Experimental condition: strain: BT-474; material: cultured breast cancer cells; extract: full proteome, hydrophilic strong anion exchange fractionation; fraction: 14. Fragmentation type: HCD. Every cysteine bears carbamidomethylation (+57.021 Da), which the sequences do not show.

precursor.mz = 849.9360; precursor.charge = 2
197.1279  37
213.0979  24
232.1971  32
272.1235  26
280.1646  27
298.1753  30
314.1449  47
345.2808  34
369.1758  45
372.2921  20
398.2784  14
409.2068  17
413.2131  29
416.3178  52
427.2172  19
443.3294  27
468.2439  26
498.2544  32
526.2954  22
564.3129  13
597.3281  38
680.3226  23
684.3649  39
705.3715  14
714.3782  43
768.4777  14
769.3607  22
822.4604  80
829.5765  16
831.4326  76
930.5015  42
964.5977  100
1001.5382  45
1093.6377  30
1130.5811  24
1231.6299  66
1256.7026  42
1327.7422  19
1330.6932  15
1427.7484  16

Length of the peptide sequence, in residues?
16 residues.

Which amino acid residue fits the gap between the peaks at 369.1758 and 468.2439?
A residue mass of 99.0684, that of valine (V), matches the observed gap of 99.0681.

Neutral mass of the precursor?
Subtract 1.00728 from the m/z and multiply the result by 2: 1697.857 Da.

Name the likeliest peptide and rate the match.
(+43.01)-DLPVTEAVFSALVTGH, 99%

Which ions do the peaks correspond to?
213.0979 → y2
314.1449 → y3
413.2131 → y4
526.2954 → y5
597.3281 → y6
684.3649 → y7
831.4326 → y8
930.5015 → y9
1001.5382 → y10
1130.5811 → y11
1231.6299 → y12
1330.6932 → y13
1427.7484 → y14
714.3782 → y14++
272.1235 → b2
369.1758 → b3
468.2439 → b4
705.3715 → y14-H2O++
680.3226 → b6-H2O
197.1279 → int PV
280.1646 → int PVT-H2O
298.1753 → int PVT
427.2172 → int PVTE
498.2544 → int PVTEA

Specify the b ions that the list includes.
b2, b3 and b4.

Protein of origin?
Leucine-rich PPR motif-containing protein, mitochondrial (LRPPRC, P42704), residues 227 to 242.

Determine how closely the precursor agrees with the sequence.
Using the theoretical m/z of 849.9385, one obtains an error of -2.9 ppm.

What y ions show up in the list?
y2, y3, y4, y5, y6, y7, y8, y9, y10, y11, y12, y13 and y14.